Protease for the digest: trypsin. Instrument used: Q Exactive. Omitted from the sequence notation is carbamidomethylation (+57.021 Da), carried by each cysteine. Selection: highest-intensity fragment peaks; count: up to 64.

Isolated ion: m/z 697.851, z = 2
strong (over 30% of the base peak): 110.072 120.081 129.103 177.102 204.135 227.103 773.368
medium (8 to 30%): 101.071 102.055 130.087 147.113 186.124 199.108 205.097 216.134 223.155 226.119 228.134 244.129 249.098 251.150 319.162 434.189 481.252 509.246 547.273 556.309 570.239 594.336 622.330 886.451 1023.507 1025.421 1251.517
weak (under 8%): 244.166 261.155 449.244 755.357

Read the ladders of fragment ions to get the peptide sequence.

The precursor m/z of 697.851 at charge 2+ translates to a neutral mass of 1393.687 Da.

y series from the C-terminal end, starting value H2O + H+ (19.018):
y1 147.113: +128.095 = K
y2 204.135: +57.022 = G
y3 319.162: +115.027 = D
y4 434.189: +115.027 = D
y5 547.273: +113.084 = L/I
y7 773.368: +226.095 = a gap that could be E + P
y8 886.451: +113.083 = L/I
y9 1023.507: +137.056 = H
MH+ minus the last y ion: 371.19 = a gap of unknown composition

b ladder, starting at 1.007 for a proton, read from the N-terminus:
b ion 244.129: +243.122 = a gap that could be D + K, or R + S
b ion 509.246: +265.117 = a gap that could be H + Q
b ion 622.330: +113.084 = L/I

Given the precursor mass, the b ion at 244.129 and the y ion at 1023.507 break bonds that are 128.07 apart: Q

Reading, N- to C-terminus: [243.122 Da]QHL[226.095 Da]LDDGK (unresolved stretches are given as masses). Read L as L or I.

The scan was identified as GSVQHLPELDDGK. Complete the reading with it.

The gap of 243.122 is GSV, calculated 243.122.
The gap of 226.095 is PE, calculated 226.095.
Calculated mass 1393.684 Da; observed 1393.687 Da.

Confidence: 0.99
Matched peaks: {"147.113": "y1", "204.135": "y2", "319.162": "y3", "434.189": "y4", "547.273": "y5", "773.368": "y7", "886.451": "y8", "1023.507": "y9", "244.129": "b3", "509.246": "b5", "622.330": "b6", "129.103": "y1-H2O", "130.087": "y1-NH3", "186.124": "y2-H2O", "755.357": "y7-H2O", "226.119": "b3-H2O", "216.134": "a3", "481.252": "a5", "594.336": "a6", "199.108": "int(PE-CO)", "223.155": "int(HL-CO)", "227.103": "int(PE)", "228.134": "int(VQ)", "251.150": "int(HL)", "570.239": "int(PELDD)", "101.071": "imm(Q)", "102.055": "imm(E)", "110.072": "imm(H)"}